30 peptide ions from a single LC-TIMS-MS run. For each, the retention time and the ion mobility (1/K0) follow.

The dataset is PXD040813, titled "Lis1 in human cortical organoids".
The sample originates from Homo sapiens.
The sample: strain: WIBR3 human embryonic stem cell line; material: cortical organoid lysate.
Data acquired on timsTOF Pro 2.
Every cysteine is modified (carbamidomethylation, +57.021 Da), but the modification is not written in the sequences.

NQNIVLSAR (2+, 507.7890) RT 21.5 min; 1/K0 = 0.835
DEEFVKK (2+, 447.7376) RT 7.6 min; 1/K0 = 0.746
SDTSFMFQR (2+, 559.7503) RT 38.6 min; 1/K0 = 0.834
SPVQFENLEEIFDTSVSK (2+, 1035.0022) RT 82.0 min; 1/K0 = 1.133
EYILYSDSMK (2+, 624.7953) RT 42.7 min; 1/K0 = 0.907
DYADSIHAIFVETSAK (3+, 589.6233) RT 62.2 min; 1/K0 = 0.831
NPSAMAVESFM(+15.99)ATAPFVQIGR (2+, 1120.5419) RT 72.7 min; 1/K0 = 1.180
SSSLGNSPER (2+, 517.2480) RT 6.6 min; 1/K0 = 0.796
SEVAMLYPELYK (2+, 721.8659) RT 59.4 min; 1/K0 = 0.969
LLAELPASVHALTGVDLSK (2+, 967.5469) RT 68.1 min; 1/K0 = 1.242
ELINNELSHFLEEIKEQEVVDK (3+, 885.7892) RT 86.7 min; 1/K0 = 0.998
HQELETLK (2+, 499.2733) RT 10.6 min; 1/K0 = 0.830
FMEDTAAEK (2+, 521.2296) RT 15.3 min; 1/K0 = 0.828
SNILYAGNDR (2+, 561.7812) RT 22.4 min; 1/K0 = 0.854
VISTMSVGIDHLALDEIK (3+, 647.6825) RT 64.9 min; 1/K0 = 0.909
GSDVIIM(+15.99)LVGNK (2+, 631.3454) RT 53.6 min; 1/K0 = 0.927
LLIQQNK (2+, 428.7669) RT 14.7 min; 1/K0 = 0.760
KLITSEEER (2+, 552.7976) RT 8.1 min; 1/K0 = 0.890
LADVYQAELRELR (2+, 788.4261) RT 49.6 min; 1/K0 = 1.043
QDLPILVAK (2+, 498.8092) RT 48.0 min; 1/K0 = 0.876
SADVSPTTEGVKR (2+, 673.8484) RT 10.4 min; 1/K0 = 0.948
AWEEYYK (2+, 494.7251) RT 29.4 min; 1/K0 = 0.813
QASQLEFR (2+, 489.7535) RT 21.0 min; 1/K0 = 0.794
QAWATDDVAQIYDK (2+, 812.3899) RT 51.5 min; 1/K0 = 1.028
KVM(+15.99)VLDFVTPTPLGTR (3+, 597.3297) RT 61.1 min; 1/K0 = 0.816
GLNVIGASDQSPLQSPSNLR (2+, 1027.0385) RT 55.4 min; 1/K0 = 1.133
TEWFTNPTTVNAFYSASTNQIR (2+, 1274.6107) RT 71.0 min; 1/K0 = 1.268
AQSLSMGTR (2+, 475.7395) RT 12.5 min; 1/K0 = 0.783
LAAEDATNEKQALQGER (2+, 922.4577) RT 23.6 min; 1/K0 = 1.052
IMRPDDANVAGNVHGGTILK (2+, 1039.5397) RT 37.5 min; 1/K0 = 1.135